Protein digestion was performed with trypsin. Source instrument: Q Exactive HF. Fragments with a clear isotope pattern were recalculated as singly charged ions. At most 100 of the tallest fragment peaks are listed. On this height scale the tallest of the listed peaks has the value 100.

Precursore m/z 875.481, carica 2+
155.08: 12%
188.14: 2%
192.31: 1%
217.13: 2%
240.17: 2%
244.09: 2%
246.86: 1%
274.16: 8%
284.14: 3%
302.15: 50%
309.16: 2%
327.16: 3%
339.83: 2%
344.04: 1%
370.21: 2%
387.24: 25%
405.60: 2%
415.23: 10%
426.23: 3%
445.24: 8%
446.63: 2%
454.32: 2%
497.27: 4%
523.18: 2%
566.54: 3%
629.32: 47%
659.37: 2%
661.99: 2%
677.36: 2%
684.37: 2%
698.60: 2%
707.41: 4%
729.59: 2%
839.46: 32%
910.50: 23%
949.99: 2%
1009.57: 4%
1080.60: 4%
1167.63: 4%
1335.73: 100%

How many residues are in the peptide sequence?
Number of residues: 18.

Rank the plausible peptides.
1. GPFLPASAVAPIPSPSNK (0.99)

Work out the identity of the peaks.
y14 (1335.73), b3 (302.15), y6 (629.32), y8 (839.46), a4 (387.24), y9 (910.50), b2 (155.08), b4 (415.23), a3 (274.16), y4 (445.24), y12 (1167.63), y11 (1080.60), y10 (1009.57), int. PASAVA (497.27), int. PASA (327.16), b3-18 (284.14), int. PASAV (426.23), y14-18^2+ (659.37)

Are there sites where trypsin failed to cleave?
Count: 0.